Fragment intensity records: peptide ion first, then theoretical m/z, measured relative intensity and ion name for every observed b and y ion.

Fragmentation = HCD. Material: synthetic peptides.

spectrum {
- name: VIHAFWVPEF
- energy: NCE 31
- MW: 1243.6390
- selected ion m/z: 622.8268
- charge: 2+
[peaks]
166.086(19) (y_1)
295.129(8) (y_2)
350.219(12) (b_3)
377.705(3) (b_6++)
392.182(100) (y_3)
421.256(18) (b_4)
427.240(2) (b_7++)
475.766(1) (b_8++)
491.250(3) (y_4)
568.324(24) (b_5)
754.404(44) (b_6)
853.472(61) (b_7)
1079.567(4) (b_9)
}

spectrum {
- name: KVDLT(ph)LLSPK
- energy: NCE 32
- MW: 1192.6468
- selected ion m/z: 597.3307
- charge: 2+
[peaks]
147.113(28) (y_1)
228.171(14) (b_2)
244.166(100) (y_2)
331.198(67) (y_3)
343.198(13) (b_3)
444.282(12) (y_4)
456.282(9) (b_4)
557.366(28) (y_5)
863.464(5) (b_7)
950.496(6) (b_8)
966.491(27) (y_8)
1047.549(4) (b_9)
1065.559(17) (y_9)
}

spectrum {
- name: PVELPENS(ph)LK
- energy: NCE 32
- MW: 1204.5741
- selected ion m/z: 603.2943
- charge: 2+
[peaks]
147.113(18) (y_1)
197.128(75) (b_2)
260.197(9) (y_2)
326.171(100) (b_3)
384.170(2) (y_6++)
427.195(3) (y_3)
439.255(32) (b_4)
767.333(83) (y_6)
880.418(20) (y_7)
1009.460(19) (y_8)
1108.529(16) (y_9)
}

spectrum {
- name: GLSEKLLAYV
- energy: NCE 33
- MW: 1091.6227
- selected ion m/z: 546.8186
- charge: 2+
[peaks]
118.086(55) (y_1)
171.113(24) (b_2)
258.145(9) (b_3)
281.150(70) (y_2)
371.229(5) (b_7++)
515.282(9) (b_5)
628.366(23) (b_6)
706.450(8) (y_6)
741.451(22) (b_7)
812.488(100) (b_8)
835.492(5) (y_7)
922.524(23) (y_8)
975.551(17) (b_9)
}